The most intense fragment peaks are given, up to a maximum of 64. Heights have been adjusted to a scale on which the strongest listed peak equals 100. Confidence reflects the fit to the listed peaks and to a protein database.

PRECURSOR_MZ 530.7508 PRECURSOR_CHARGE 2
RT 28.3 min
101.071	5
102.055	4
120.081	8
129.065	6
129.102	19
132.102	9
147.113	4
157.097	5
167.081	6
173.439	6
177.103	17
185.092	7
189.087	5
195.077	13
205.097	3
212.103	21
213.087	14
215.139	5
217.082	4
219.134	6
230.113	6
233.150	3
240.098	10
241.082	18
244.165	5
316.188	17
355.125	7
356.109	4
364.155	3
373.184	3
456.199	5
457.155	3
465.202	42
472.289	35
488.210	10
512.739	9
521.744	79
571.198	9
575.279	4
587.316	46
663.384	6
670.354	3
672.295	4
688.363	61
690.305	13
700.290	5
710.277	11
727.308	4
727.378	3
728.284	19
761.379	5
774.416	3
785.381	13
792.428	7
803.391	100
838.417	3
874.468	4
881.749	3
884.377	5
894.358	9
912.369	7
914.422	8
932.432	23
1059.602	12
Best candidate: QEDTDRPSI
Conf.: very strong, 99%
Mods: none
Error: +3.6 ppm
Intensity explained: 71%
Bond coverage: 8 of 8
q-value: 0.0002
Species: Homo sapiens
Residues the ladder does not order: none
Peak labels: 132.102 = y1, 219.134 = y2, 316.188 = y3, 472.289 = y4, 587.316 = y5, 688.363 = y6, 803.391 = y7, 932.432 = y8, 465.202 = b8^2+, 670.354 = y6-H2O, 785.381 = y7-H2O, 914.422 = y8-H2O, 240.098 = b2-H2O, 241.082 = b2-NH3, 355.125 = b3-H2O, 356.109 = b3-NH3, 457.155 = b4-NH3, 571.198 = b5-H2O, 727.308 = b6-H2O, 728.284 = b6-NH3, 364.155 = b6-H2O^2+, 912.369 = b8-NH3, 456.199 = b8-H2O^2+, 101.071 = a1, 230.113 = a2, 521.744 = precursor-H2O^2+, 157.097 = internal PS-CO, 167.081 = internal PS-H2O, 185.092 = internal PS, 189.087 = internal DT-CO, 217.082 = internal DT, 373.184 = internal TDR, 488.210 = internal DTDR, 102.055 = E immonium

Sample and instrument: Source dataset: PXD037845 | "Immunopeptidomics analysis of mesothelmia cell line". The sample was taken from Homo sapiens. Take into account that no protease digestion was applied to these peptides. Measured on Orbitrap Fusion.